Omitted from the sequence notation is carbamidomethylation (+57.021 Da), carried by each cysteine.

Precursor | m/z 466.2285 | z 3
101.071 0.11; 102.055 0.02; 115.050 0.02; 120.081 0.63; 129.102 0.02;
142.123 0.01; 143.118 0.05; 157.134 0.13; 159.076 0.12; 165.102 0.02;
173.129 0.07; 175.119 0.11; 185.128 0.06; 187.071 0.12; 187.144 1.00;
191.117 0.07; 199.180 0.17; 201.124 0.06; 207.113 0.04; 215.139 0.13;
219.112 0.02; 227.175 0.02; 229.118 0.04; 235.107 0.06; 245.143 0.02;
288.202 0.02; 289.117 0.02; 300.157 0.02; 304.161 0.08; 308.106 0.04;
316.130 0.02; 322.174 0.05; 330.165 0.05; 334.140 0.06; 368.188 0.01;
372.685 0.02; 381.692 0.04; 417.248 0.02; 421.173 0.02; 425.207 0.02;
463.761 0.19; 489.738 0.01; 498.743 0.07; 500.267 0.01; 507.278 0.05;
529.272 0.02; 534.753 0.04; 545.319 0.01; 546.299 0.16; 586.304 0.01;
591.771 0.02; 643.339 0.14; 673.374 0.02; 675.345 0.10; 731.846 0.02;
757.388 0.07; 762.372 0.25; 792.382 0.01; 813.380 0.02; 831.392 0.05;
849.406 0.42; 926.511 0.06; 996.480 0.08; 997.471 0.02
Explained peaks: {"y1": 175.119, "y2": 304.161, "y3": 546.299, "y4": 675.345, "y5": 762.372, "y5^2": 381.692, "y6": 849.406, "y6^2": 425.207, "y7": 996.480, "y7^2": 498.743, "y9^2": 591.771, "b2": 215.139, "b3": 330.165, "y3-17": 529.272, "y5-18^2": 372.685, "y6-18": 831.392, "y7-18^2": 489.738, "a2": 187.144, "int DA-28": 159.076, "int DA": 187.071, "int AF-28": 191.117, "int LD-28": 201.124, "int FS-28": 207.113, "int AF": 219.112, "int LD": 229.118, "int FS": 235.107, "int LDA": 300.157, "int DAF": 334.140, "int DAFS": 421.173, "E immonium": 102.055, "F immonium": 120.081}
Rank 1: TLDAFSSEK[+114.0429]ER - firm
Modifications: a diglycine remnant of ubiquitin on K9; Calculated monoisotopic mass: 1395.6630 Da; Mass error: +0.5 ppm; Matched intensity: 71%; From protein: Serine/threonine-protein phosphatase CPPED1 (Cpped1, Q8BFS6); Protein's organism: Mus musculus; Order not shown by the fragments: T1-L2

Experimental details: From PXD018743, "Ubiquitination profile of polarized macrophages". The analysed material came from Mus musculus. Conditions of this sample: material: macrophages; treatment: vehicle (PBS); extract: K-ε-GG ubiquitin remnant peptide enrichment. Cleavage enzyme: trypsin. Instrument and fragmentation method: Q Exactive, HCD.